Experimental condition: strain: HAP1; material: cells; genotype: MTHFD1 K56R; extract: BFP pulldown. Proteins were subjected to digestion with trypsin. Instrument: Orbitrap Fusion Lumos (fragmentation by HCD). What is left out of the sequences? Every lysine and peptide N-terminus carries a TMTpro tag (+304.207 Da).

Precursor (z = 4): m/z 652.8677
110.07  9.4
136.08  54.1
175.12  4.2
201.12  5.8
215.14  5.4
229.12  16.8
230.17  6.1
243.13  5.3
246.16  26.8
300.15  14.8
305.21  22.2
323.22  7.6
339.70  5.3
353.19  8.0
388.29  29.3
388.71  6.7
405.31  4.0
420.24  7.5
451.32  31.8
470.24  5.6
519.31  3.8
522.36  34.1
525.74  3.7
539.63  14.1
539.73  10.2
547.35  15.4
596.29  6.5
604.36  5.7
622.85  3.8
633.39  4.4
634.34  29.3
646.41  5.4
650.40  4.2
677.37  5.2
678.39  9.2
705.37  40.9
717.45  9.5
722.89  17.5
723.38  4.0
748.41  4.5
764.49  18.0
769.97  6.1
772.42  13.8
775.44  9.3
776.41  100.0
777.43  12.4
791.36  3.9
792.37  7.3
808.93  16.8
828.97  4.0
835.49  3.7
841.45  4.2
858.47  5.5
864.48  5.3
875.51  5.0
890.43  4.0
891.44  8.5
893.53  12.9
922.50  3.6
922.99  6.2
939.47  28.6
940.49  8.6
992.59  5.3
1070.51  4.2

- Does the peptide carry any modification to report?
  No modification to report.

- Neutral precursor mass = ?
  First m/z − 1.00728, then × 4: 2607.442 Da.

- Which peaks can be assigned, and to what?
  136.08 imm. Y, 201.12 internal VE-CO, 215.14 internal EL-CO, 229.12 internal VE, 243.13 internal EL, 305.21 tag ion, 420.24 b1, 451.32 y1, 519.31 b2, 522.36 y2, 547.35 internal NK, 633.39 y3-H2O, 634.34 b3, 705.37 b4, 748.41 a5, 764.49 y4, 769.97 y8^2+, 776.41 b5, 808.93 b9^2+, 835.49 y9^2+, 858.47 b10^2+, 875.51 y5-H2O, 893.53 y5, 922.99 b11^2+, 939.47 b6, 992.59 y6, 1070.51 b7

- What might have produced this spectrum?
  1. DVDAAYMNKVELEAK: 99%

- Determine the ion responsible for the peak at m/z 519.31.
  The ion observed at m/z 519.31 is b2. It represents the first 2 residues (DV), charge 1+.

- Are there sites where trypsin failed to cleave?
  1, after K9.

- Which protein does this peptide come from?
  Keratin, type II cytoskeletal 75 (KRT75, O95678), residues 259 to 273 (other genes whose proteins hold it: 1).